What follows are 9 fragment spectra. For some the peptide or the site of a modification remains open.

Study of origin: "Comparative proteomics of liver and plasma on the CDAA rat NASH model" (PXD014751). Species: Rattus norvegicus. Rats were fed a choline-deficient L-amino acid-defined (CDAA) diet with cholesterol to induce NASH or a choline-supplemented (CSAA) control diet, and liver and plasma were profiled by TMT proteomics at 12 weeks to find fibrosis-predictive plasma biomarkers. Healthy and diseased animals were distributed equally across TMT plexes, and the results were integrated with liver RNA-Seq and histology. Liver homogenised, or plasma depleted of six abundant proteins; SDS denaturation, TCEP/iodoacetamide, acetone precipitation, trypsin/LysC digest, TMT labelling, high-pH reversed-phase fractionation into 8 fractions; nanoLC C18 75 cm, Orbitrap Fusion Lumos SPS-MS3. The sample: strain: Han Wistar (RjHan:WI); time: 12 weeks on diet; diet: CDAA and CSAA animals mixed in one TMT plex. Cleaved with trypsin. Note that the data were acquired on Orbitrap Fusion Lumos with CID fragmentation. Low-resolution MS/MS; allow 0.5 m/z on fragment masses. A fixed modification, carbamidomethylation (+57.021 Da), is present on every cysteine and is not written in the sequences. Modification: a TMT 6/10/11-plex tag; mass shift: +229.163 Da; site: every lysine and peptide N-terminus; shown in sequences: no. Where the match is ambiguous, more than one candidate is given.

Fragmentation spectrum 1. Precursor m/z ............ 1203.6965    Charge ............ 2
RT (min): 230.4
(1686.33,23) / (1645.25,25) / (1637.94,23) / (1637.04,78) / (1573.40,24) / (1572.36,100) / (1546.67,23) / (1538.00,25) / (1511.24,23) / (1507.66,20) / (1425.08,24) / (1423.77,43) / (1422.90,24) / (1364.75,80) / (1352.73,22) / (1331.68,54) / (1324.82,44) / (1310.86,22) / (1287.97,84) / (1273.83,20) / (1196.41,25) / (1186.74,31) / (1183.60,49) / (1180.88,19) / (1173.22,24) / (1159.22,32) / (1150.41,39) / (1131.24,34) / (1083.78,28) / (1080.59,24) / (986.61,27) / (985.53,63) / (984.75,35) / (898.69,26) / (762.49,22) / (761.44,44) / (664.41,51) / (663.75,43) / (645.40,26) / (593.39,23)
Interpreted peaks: y10 at 1083.78 | b8-17 at 1080.59 | y9 or b7 at 984.75 | y13 or b11 at 1422.90
Proposed sequence: QAQLNLSILLVNPEGPTLTR - 60%

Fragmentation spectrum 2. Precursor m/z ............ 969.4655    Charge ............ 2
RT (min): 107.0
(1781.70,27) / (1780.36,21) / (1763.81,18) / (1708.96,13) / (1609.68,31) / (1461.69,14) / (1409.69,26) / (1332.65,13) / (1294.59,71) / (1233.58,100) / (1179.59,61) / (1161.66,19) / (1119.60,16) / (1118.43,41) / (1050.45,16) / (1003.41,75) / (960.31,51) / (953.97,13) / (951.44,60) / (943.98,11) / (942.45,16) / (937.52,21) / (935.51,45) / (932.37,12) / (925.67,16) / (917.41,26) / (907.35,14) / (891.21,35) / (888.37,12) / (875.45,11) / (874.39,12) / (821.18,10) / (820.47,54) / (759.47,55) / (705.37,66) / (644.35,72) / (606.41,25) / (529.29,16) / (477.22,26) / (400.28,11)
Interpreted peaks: y2 at 477.22 | y3 at 606.41 | y4 at 705.37 | y5 at 820.47 | y6 at 935.51 | y7 at 1050.45 | y8 at 1179.59 | y9 at 1294.59 | y10 at 1409.69 | y12 at 1609.68 | b2 at 400.28 | b3 at 529.29 | b4 at 644.35 | b5 at 759.47 | b6 at 888.37 | b7 at 1003.41 | b8 at 1118.43 | b9 at 1233.58 | b10 at 1332.65 | b11 at 1461.69 | y6-18 at 917.41 | prec-18(2+) at 960.31 | b8 13C at 1119.60
Proposed sequence: VAEDDEDDDVETK - 99%
Matched intensity: 74%
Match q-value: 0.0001

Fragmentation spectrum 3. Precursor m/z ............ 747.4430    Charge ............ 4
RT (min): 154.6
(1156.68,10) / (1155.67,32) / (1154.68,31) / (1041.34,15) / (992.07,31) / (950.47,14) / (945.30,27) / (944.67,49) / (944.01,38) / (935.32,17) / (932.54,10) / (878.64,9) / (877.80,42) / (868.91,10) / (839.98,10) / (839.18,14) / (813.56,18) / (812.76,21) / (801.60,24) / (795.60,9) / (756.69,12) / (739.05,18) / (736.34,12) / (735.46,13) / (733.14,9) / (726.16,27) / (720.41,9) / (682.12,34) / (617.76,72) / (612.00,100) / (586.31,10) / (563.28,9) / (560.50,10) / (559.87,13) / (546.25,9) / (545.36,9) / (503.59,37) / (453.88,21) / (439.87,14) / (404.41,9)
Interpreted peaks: y5 at 586.31 | y11 at 1154.68 | y12(2+) at 756.69 | y14(2+) at 877.80 | y15(2+) at 935.32 | y17(2+) at 1041.34 | b3(2+) at 404.41 | b4(2+) at 453.88 | b5(2+) at 503.59 | b6(2+) at 559.87 | b8(2+) at 682.12 | b10(3+) at 612.00 | b17(3+) at 839.18
Proposed sequence: KYGVVLDEIKPSSAPELQAVR - 99%
Matched intensity: 40%
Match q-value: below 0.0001

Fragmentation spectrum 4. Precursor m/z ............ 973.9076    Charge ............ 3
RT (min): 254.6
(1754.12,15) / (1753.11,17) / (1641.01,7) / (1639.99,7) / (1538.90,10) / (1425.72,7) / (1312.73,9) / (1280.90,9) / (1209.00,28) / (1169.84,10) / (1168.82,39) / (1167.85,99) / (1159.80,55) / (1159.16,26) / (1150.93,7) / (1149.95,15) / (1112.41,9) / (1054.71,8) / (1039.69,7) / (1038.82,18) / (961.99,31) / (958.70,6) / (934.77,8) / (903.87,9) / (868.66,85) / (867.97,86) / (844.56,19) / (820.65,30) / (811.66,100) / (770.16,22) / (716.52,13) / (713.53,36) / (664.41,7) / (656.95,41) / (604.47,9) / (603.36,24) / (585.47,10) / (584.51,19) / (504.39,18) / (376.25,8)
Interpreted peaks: y1 at 376.25 | y2 at 504.39 | y3 at 603.36 | y4 at 716.52 | y5 at 844.56 | y8 at 1167.85 | y8(2+) at 584.51 | y9 at 1280.90 | b10 at 1312.73 | b10(2+) at 656.95 | b11 at 1425.72 | b11(2+) at 713.53 | b12 at 1538.90 | b12(2+) at 770.16 | b13 at 1639.99 | b13(2+) at 820.65 | b14 at 1753.11 | b17(2+) at 1038.82 | b20(2+) at 1209.00 | b4-18 at 664.41 | b13-18(2+) at 811.66 | b14-18(2+) at 867.97 | b19(2+) or y19-18(2+) at 1159.16 | y3 13C at 604.47 | y8 13C at 1168.82 | b13 13C at 1641.01 | b14 13C at 1754.12
Proposed sequence: LQNPDLDSEALLTLPLLQLVQK - 99%
Matched intensity: 74%
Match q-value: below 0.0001

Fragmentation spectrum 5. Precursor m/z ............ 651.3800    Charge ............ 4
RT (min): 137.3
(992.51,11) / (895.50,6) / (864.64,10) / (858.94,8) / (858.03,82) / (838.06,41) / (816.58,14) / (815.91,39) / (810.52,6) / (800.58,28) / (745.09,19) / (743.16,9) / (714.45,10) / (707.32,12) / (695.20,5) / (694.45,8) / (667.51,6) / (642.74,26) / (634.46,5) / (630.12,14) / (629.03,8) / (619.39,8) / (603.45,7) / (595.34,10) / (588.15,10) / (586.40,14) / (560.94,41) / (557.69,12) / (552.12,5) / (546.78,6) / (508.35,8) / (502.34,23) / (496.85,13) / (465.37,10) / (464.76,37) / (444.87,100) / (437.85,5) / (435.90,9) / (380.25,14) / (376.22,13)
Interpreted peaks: y1 at 376.22 | y3 at 603.45 | y4(2+) at 380.25 | y5(2+) at 444.87 | y6(2+) at 502.34 | y8(2+) at 595.34 | y11(2+) at 745.09 | y13(2+) at 838.06 | y14(2+) at 895.50 | b4(2+) at 464.76 | b5(2+) at 508.35 | b8(2+) at 642.74 | b10(2+) at 743.16 | b11(2+) at 800.58 | b12(2+) at 858.03 | b9(2+) or y10-18(2+) at 707.32
Proposed sequence: KILDSVGIEADDERLNK - 99%
Matched intensity: 61%
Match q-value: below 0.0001

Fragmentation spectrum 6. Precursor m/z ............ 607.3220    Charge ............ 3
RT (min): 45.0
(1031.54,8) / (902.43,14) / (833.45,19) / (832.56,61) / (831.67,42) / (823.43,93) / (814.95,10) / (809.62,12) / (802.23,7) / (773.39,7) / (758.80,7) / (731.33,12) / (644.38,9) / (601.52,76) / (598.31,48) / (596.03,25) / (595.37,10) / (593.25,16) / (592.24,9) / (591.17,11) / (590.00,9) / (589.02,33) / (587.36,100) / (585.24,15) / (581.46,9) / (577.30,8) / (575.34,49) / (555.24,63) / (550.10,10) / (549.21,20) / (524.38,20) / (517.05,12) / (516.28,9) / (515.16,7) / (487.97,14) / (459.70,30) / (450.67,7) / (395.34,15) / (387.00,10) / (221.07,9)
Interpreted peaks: y4(2+) at 395.34 | y5(2+) at 459.70 | y6(2+) at 524.38 | y7(2+) at 589.02 | y9(2+) at 731.33 | y9(3+) at 487.97 | b4 at 773.39 | b5 at 902.43 | b6 at 1031.54 | b6(2+) at 516.28 | b8(2+) at 758.80 | b9(2+) at 823.43 | y5-18(2+) at 450.67 | prec-18(3+) at 601.52
Proposed sequence: EREEEEQKER - 99%
Matched intensity: 37%
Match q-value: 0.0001

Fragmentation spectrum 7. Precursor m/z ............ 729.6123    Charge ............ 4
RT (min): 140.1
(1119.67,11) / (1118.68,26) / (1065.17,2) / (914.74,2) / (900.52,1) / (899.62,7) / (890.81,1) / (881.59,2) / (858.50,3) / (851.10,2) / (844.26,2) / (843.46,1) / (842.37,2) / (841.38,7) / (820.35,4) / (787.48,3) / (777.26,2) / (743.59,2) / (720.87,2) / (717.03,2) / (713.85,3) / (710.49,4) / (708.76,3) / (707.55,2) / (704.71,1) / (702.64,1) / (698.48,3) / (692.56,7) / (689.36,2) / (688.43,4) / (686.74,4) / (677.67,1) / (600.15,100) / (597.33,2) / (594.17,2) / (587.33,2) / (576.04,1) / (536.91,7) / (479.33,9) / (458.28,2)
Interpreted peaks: y4 at 458.28 | y6 at 688.43 | y7 at 787.48 | y8 at 858.50 | y10 at 1118.68 | b5 at 841.38 | b13(2+) at 899.62 | b13(3+) at 600.15 | a4 at 698.48 | y6 13C at 689.36 | b5 13C at 842.37 | y10 13C at 1119.67
Proposed sequence: GYFEDRRPSANCDPYAVTEAIVR - 99%
Matched intensity: 70%
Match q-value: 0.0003

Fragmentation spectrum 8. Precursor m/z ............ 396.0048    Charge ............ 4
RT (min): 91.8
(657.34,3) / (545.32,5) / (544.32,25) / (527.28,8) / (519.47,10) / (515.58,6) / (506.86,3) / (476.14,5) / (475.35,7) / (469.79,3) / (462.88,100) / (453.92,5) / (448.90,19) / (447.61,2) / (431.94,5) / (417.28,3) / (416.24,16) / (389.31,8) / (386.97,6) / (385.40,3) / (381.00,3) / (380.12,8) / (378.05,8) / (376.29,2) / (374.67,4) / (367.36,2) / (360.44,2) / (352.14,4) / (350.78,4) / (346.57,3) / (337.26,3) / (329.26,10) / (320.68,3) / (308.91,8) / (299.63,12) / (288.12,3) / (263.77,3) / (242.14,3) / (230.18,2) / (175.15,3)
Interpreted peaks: y1 at 175.15 | y2 at 288.12 | y3 at 416.24 | y4 at 544.32 | y5 at 657.34 | y5(2+) at 329.26 | b4(2+) at 462.88 | b5(2+) at 519.47 | y4-17 at 527.28 | b6(3+) or y6-17(2+) at 389.31 | y3 13C at 417.28 | y4 13C at 545.32
Proposed sequence: IKSHIQQLR - 99%
Matched intensity: 58%
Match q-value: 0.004

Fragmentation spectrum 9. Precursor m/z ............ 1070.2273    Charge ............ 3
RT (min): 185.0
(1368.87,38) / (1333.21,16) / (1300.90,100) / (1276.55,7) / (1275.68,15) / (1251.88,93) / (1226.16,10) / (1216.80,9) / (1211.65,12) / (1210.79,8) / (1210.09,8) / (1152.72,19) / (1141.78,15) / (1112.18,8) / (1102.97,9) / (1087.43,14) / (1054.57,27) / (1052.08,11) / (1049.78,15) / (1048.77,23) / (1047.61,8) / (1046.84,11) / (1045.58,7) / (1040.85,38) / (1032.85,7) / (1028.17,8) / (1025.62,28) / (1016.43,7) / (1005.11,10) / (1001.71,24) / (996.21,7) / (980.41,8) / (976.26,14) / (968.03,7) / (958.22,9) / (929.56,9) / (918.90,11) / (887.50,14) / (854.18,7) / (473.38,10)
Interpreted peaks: y2 at 473.38 | y6 at 887.50 | y8 at 1087.43 | b13(2+) at 854.18 | b17(2+) at 1005.11 | b19(2+) at 1112.18 | b21(2+) at 1226.16 | b22(2+) at 1275.68 | b23(2+) at 1333.21 | b24(2+) at 1368.87 | y19-18(2+) at 1048.77 | b17-18(2+) at 996.21 | b8 or b20-18(2+) at 1152.72
Proposed sequence: NHEEEVQGLEAQIASSGLTVEVDAPK - 90%
Matched intensity: 27%
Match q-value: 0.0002